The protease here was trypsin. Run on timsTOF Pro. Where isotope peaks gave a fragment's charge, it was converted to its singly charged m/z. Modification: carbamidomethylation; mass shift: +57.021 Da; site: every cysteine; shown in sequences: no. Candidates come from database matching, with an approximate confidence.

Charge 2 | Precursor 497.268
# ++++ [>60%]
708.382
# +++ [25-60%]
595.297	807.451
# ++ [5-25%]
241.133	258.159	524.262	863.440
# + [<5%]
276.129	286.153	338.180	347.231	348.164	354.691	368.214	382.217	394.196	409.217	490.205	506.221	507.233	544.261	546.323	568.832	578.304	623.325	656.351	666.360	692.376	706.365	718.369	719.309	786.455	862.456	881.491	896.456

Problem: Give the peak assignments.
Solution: y_2 +YR (338.180) | y_3 +W (524.262) | y_4 +A (595.297) | y_5 +L (708.382) | y_5++ (354.691) | y_6 +V (807.451) | b_2 +WV (286.153) | b_5 +LAW (656.351) | y_3-NH3 (507.233) | a_2 (258.159)

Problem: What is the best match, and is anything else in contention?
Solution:
1. WVLAWYR (confidence 0.99)

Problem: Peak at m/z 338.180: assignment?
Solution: Ion y_2 is the peak at m/z 338.180: the last 2 residues (YR), charge 1+.

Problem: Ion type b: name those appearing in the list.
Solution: b2 and b5.

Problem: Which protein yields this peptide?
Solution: Mannosyl-oligosaccharide glucosidase (MOGS, Q13724), residues 61 to 67.

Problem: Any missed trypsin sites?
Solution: Missed sites: 0.